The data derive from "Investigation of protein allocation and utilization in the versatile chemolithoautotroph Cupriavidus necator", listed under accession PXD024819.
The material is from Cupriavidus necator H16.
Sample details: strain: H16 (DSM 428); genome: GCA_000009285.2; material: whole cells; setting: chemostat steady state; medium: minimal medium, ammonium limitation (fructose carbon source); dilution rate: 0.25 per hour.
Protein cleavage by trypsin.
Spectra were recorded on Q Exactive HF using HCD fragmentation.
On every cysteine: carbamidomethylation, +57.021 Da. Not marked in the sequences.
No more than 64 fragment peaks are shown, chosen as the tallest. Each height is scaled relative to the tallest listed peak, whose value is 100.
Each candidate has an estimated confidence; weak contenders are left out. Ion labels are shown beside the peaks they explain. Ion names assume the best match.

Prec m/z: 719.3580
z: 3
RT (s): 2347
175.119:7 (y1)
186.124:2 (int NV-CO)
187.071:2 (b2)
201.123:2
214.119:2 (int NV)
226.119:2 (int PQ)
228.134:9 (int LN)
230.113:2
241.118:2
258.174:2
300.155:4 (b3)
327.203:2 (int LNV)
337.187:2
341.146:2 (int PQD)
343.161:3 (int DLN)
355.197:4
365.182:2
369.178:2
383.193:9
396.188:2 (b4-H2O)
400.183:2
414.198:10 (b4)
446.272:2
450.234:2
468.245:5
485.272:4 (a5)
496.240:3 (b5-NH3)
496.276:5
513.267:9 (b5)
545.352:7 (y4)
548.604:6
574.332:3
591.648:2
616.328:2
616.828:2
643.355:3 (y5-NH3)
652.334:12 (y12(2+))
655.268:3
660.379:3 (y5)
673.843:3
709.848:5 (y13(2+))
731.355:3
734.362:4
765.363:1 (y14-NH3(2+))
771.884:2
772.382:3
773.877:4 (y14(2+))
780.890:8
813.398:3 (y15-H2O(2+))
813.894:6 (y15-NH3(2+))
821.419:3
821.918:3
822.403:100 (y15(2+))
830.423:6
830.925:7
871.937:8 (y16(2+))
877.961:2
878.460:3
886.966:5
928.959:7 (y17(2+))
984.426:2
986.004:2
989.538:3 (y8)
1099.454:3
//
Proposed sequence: ADLNVPQDAAGDITDDTRIR
Probability correct: 99%
PTMs: none
Elemental formula: C88H146N28O35
Precursor error: +0.8 ppm
Cleavages seen: 11 of 19
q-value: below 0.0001
Protein: Phosphoglycerate kinase, plasmid (cbbKP, P50320)
Taxon: Cupriavidus necator
Residues whose order the peaks leave open: A1-D2, A9-D12, I13-D15, T17-I19